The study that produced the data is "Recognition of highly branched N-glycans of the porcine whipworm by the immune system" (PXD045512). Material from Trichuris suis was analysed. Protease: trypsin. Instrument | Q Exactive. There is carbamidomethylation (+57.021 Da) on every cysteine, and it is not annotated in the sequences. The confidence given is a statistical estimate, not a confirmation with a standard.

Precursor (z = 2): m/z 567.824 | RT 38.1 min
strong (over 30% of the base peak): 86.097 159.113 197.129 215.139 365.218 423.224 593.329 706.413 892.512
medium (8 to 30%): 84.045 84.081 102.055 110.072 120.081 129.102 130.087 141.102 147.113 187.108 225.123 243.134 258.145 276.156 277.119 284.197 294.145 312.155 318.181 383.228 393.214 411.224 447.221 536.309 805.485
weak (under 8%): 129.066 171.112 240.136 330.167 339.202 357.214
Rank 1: ELSVIGLFEK
Confidence in the match: firm, 99%
Not ruled out: -
PTMs: none; Chemical formula: C53H87N11O16; Theoretical neutral mass: 1133.6332 Da; Share of listed intensity explained: 82%; Bonds covered: 8 of 9; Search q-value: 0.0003; Observed mass: 1133.633 Da
Explained peaks: {"a2": 215.139, "y5": 593.329, "immonium L/I": 86.097, "y6": 706.413, "y3": 423.224, "y8": 892.512, "internal SV-28": 159.113, "immonium F": 120.081, "b3-18": 312.155, "y1": 147.113, "y1-18": 129.102, "y2": 276.156, "immonium K-17": 84.081, "y2-18": 258.145, "b2": 243.134, "b2-18": 225.123, "a1": 102.055, "internal FE": 277.119, "b4-18": 411.224, "y7": 805.485, "internal SV": 187.108, "internal GLF": 318.181, "y1-17": 130.087, "y4": 536.309, "immonium E-18": 84.045, "internal IGL": 284.197, "internal GLFE": 447.221, "internal SVIG": 357.214, "b3": 330.167, "internal IG": 171.112}